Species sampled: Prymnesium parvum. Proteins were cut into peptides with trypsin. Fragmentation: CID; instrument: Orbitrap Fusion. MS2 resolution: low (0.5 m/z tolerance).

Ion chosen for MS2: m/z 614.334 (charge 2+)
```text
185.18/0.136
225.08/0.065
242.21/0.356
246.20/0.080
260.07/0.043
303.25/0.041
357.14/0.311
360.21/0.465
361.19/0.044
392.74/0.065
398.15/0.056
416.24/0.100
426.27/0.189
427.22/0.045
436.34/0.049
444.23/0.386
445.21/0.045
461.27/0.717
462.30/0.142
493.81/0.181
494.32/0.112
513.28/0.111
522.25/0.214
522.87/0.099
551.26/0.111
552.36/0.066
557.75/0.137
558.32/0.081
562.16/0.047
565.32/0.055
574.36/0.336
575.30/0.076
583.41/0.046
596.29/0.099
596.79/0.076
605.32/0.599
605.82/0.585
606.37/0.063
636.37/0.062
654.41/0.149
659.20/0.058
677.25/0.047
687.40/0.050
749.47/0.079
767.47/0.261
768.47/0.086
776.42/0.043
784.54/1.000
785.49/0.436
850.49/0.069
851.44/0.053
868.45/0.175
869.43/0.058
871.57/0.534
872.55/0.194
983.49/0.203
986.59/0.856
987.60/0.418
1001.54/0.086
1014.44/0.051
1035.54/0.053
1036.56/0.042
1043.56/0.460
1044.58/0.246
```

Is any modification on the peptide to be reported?
No.

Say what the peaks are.
| m/z | ion |
|---|---|
| 185.18 | b2 |
| 242.21 | b3 |
| 303.25 | y2 |
| 357.14 | b4 |
| 360.21 | y3 |
| 361.19 | y3 iso1 |
| 392.74 | y7++ |
| 416.24 | a5 |
| 426.27 | b5-H2O |
| 427.22 | b5-H2O iso1 |
| 436.34 | y8++ |
| 444.23 | b5 |
| 445.21 | b5 iso1 |
| 461.27 | y4 |
| 462.30 | y4 iso1 |
| 493.81 | y9++ |
| 513.28 | a6 or y10-H2O++ |
| 522.25 | y10++ |
| 557.75 | y11++ |
| 574.36 | y5 |
| 575.30 | y5 iso1 |
| 605.32 | precursor-H2O++ |
| 636.37 | b7-H2O |
| 654.41 | b7 |
| 687.40 | y6 |
| 749.47 | b8-H2O |
| 767.47 | b8 |
| 768.47 | b8 iso1 |
| 784.54 | y7 |
| 785.49 | y7 iso1 |
| 850.49 | b9-H2O |
| 868.45 | b9 |
| 869.43 | b9 iso1 |
| 871.57 | y8 |
| 872.55 | y8 iso1 |
| 986.59 | y9 |
| 987.60 | y9 iso1 |
| 1035.54 | b11-H2O |
| 1043.56 | y10 |
| 1044.58 | y10 iso1 |

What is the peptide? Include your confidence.
LAGDSPLLTGQR (confidence 99%)